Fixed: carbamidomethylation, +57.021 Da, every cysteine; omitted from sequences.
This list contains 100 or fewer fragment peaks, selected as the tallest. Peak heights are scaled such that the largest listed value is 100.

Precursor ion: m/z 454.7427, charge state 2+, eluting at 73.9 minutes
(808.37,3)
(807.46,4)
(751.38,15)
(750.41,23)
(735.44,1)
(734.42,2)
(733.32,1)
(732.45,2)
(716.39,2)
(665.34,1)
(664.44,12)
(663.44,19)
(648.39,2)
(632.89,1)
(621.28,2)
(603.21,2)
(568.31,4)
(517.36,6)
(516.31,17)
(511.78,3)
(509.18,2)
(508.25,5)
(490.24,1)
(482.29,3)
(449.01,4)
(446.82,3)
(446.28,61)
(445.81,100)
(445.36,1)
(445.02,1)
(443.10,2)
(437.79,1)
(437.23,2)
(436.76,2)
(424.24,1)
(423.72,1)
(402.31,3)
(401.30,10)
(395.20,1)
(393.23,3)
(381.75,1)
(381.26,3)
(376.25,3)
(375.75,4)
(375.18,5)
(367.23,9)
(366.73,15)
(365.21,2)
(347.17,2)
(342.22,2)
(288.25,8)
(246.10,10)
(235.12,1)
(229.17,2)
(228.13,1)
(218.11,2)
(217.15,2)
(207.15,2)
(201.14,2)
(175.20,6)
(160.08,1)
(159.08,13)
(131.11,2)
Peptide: TGSFDLLR (99%)
Mods: none
Monoisotopic mass: 907.4763 Da
Precursor error: -6.0 ppm
Share of listed intensity explained: 65%
Cleavages seen: 7 of 7
From protein: Zeta-carotene desaturase, chloroplastic/chromoplastic (AB1Y20_017035, A0AB34IC97)
Location: 141-148
Observed mass: 907.471 Da
Ion assignments:
- 175.20: y(1)
- 288.25: y(2)
- 401.30: y(3)
- 516.31: y(4)
- 663.44: y(5)
- 750.41: y(6)
- 375.75: y(6)++
- 807.46: y(7)
- 159.08: b(2)
- 246.10: b(3)
- 393.23: b(4)
- 508.25: b(5)
- 621.28: b(6)
- 734.42: b(7)
- 366.73: y(6)-H2O++
- 375.18: b(4)-H2O
- 603.21: b(6)-H2O
- 716.39: b(7)-H2O
- 445.81: parent-H2O++
- 402.31: y(3) 13C
- 509.18: b(5) 13C
- 517.36: y(4) 13C
- 735.44: b(7) 13C
- 751.38: y(6) 13C

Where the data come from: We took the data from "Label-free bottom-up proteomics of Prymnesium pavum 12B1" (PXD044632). This one is from Prymnesium parvum. Conditions of this sample: strain: 12B1; material: lyophilized cell pellet; extract: tryptic peptides (urea/SDS lysate). Protease for the digest: trypsin. The instrument was Orbitrap Fusion, and the fragmentation method was CID. The fragment scans are low resolution (about ±0.5 m/z).